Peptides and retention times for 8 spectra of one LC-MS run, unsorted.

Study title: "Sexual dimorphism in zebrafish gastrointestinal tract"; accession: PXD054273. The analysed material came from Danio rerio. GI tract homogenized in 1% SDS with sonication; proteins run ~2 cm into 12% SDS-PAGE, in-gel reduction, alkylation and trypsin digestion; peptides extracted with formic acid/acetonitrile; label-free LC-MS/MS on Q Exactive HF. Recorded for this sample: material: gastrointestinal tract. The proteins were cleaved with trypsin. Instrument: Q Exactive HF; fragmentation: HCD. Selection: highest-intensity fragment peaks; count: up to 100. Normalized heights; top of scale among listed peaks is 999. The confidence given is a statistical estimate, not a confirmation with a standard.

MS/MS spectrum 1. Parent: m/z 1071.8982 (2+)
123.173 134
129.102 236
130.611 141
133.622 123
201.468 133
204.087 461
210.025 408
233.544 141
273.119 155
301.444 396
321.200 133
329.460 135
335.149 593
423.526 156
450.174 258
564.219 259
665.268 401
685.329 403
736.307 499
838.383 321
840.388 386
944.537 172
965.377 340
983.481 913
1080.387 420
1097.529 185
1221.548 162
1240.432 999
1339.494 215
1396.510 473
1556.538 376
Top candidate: GNTEGQC(cam)GVC(cam)DNDATNDC(cam)R
Match probability: 0.99
Assignments:
mz,ion
273.12,b3
335.15,y2
450.17,y3
564.22,y4
665.27,y5
736.31,y6
965.38,y8
1080.39,y9
1240.43,y10
1339.49,y11
1396.51,y12
1556.54,y13
Retention time: 11.2 min

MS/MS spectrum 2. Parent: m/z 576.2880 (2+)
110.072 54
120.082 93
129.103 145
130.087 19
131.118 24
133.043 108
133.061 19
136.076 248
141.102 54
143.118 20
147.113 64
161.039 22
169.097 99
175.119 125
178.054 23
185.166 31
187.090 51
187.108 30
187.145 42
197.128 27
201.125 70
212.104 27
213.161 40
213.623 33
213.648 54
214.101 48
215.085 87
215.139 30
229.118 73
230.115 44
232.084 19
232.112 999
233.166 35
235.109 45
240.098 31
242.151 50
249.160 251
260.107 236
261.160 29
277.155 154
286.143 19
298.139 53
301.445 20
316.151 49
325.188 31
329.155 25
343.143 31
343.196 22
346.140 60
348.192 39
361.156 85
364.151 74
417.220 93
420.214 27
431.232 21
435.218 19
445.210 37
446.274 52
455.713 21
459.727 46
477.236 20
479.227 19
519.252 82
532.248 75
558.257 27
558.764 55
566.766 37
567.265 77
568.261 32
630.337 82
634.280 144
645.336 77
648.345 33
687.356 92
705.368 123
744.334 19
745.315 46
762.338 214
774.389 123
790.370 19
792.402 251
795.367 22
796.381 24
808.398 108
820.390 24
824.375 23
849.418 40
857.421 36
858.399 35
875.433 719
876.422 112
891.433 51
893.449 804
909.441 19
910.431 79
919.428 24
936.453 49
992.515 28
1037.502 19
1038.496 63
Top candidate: LYLQDSQER
Match probability: 0.99
Assignments:
mz,ion
136.08,immonium Y
175.12,y1
249.16,a2
277.16,b2
519.25,y4
634.28,y5
744.33,y6-H2O
745.32,y6-NH3
762.34,y6
857.42,y7-H2O
858.40,y7-NH3
875.43,y7
1038.50,y8
Retention time: 17.2 min

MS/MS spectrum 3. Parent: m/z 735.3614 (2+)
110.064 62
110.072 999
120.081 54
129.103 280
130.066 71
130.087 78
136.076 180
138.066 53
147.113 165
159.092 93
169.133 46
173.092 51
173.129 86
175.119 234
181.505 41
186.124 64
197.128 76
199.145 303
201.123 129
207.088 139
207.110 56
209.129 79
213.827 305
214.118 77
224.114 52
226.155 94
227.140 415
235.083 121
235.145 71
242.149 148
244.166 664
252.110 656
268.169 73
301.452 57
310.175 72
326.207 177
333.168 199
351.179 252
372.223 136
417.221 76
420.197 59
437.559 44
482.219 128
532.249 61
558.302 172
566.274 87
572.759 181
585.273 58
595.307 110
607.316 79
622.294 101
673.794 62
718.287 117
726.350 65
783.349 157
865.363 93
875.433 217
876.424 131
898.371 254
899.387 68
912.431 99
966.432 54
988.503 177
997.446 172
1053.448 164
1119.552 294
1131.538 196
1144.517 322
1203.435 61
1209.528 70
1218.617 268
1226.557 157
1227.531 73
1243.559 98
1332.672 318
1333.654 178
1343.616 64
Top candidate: HNVMISTEWGAPK
Match probability: 0.99
Assignments:
mz,ion
110.07,immonium H
129.10,y1-H2O
130.09,y1-NH3
147.11,y1
159.09,immonium W
173.13,internal IS-CO
186.12,internal NV-CO
201.12,internal IS
214.12,internal NV
224.11,a2
226.16,y2-H2O
227.14,y2-NH3
235.08,b2-NH3
244.17,y2
252.11,b2
333.17,b3-H2O
351.18,b3
372.22,y4
482.22,b4
558.30,y5
595.31,b5
726.35,p-H2O++
875.43,y8
912.43,b8
988.50,y9
1119.55,y10
1209.53,b11-NH3
1218.62,y11
1226.56,b11
1332.67,y12
Retention time: 36.7 min

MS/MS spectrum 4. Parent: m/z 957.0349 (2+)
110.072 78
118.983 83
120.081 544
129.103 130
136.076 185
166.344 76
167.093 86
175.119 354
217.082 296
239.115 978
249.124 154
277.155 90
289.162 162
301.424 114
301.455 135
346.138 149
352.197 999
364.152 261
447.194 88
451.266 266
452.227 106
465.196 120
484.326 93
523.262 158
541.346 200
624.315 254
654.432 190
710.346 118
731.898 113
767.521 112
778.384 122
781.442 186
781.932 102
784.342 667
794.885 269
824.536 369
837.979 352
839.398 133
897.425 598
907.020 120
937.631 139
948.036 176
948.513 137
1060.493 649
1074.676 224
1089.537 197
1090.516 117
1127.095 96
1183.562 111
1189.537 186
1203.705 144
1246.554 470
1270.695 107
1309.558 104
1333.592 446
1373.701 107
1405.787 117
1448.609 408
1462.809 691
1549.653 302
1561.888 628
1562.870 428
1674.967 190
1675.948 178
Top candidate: THIVGSDEHLGILGPVIR
Match probability: 0.99
Assignments:
mz,ion
110.07,immonium H
175.12,y1
239.12,b2
352.20,b3
451.27,b4
484.33,y4
541.35,y5
654.43,y6
710.35,b7
731.90,y14++
767.52,y7
781.44,y15++
824.54,y8
837.98,y16++
839.40,b8
937.63,y9
948.04,p-H2O++
948.51,p-NH3++
1074.68,y10
1089.54,b10
1203.71,y11
1405.79,y13
1462.81,y14
1561.89,y15
1674.97,y16
Retention time: 55.2 min

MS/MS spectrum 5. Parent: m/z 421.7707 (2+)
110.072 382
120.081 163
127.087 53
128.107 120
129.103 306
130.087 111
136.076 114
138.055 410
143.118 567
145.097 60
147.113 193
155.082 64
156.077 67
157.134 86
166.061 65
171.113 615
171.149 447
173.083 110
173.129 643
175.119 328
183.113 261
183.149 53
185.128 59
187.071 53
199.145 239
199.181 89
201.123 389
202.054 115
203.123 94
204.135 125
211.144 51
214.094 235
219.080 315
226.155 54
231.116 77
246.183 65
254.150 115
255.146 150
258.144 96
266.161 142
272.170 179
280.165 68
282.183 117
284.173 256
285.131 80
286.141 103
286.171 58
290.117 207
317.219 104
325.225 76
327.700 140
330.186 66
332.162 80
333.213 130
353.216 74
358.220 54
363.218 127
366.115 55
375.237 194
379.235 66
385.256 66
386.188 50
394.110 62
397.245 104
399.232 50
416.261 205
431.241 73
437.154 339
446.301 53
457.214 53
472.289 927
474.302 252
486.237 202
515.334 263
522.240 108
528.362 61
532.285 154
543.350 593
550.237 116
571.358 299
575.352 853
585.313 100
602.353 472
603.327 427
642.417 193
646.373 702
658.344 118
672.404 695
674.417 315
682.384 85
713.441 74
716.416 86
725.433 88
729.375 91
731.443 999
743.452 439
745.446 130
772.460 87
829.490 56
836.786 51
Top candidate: VTVPISVK
Match probability: 0.99
Assignments:
mz,ion
129.10,y1-H2O
130.09,y1-NH3
147.11,y1
173.13,a2
183.11,b2-H2O
201.12,b2
246.18,y2
282.18,b3-H2O
333.21,y3
379.24,b4-H2O
397.25,b4
446.30,y4
543.35,y5
642.42,y6
Probable second peptide in the scan: AM(ox)AM(ox)LIATFHK/3 at m/z 422.55, with b2 219.08, y2 284.17, b3 290.12, y3 431.24, b4 437.15, y4 532.29, b5 550.24, y5 603.33, y7 829.49
Retention time: 28.1 min

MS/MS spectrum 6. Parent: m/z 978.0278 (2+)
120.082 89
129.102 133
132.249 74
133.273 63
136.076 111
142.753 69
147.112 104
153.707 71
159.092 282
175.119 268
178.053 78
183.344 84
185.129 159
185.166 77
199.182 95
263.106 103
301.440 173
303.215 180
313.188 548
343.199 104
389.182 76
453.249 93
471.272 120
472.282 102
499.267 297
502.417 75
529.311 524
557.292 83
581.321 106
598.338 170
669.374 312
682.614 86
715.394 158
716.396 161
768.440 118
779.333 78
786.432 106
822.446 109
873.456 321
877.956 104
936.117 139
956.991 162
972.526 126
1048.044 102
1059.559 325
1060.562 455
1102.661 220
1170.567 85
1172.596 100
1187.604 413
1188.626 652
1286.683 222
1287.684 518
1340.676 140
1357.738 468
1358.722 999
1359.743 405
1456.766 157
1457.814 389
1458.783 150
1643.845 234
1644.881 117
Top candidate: LAQWVAVQSVSAWPEKR
Match probability: 0.99
Assignments:
mz,ion
159.09,immonium W
175.12,y1
185.13,b2
303.22,y2
313.19,b3
471.27,a4
499.27,b4
529.31,y4
598.34,b5
669.37,b6
715.39,y5
768.44,b7
786.43,y6
873.46,y7
972.53,y8
1059.56,y9
1187.60,y10
1286.68,y11
1357.74,y12
Retention time: 65.6 min

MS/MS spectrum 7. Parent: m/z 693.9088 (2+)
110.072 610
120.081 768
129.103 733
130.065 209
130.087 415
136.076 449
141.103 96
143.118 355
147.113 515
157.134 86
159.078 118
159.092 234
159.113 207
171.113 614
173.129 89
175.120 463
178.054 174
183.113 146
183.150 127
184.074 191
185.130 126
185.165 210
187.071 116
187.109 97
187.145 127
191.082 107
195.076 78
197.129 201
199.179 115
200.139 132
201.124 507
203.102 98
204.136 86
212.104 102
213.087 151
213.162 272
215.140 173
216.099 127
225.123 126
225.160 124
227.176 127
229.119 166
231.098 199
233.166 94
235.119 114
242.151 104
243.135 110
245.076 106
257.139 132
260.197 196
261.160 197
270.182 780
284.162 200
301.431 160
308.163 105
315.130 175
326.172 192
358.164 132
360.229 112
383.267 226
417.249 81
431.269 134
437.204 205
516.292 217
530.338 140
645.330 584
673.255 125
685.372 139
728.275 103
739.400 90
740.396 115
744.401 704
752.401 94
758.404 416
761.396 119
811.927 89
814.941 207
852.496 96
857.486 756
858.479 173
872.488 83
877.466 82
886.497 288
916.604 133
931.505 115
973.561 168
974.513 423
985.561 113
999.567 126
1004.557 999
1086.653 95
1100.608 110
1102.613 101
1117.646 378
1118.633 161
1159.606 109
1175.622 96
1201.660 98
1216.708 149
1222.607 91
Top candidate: AVVLFLVENVQR
Match probability: 0.99
Assignments:
mz,ion
120.08,immonium F
143.12,a2
171.11,b2
175.12,y1
270.18,b3
360.23,internal VLF
383.27,b4
516.29,y4
530.34,b5
645.33,y5
744.40,y6
857.49,y7
1004.56,y8
1100.61,y9-NH3
1117.65,y9
1216.71,y10
Retention time: 71.8 min

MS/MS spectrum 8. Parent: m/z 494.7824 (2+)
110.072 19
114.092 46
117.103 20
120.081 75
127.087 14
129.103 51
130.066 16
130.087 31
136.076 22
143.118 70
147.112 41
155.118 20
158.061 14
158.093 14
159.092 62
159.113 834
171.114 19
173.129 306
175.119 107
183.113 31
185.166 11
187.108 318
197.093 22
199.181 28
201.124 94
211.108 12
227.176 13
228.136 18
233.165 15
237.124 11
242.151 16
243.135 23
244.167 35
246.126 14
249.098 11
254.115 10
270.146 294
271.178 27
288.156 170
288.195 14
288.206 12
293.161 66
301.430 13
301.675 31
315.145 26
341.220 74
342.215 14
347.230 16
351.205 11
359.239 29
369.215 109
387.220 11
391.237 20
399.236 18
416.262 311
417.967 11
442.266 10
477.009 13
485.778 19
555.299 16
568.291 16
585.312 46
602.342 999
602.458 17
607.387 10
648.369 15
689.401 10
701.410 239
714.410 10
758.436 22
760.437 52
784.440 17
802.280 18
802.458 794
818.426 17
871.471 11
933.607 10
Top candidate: SVTVWGALR
Match probability: 0.99
Assignments:
mz,ion
158.09,y1-NH3
159.09,immonium W
159.11,a2
173.13,internal VT-CO
175.12,y1
183.11,internal VT-H2O
187.11,b2
201.12,internal VT
242.15,internal GAL
270.15,b3-H2O
271.18,y2-NH3
288.16,b3
288.21,y2
293.16,y5-NH3++
301.68,y5++
315.15,internal WGA
342.22,y3-NH3
351.21,y6++
359.24,y3
369.22,b4-H2O
387.22,b4
399.24,y4-NH3
416.26,y4
442.27,y8-H2O++
485.78,p-H2O++
555.30,b5-H2O
585.31,y5-NH3
602.34,y5
701.41,y6
784.44,y7-H2O
802.46,y7
Retention time: 52.0 min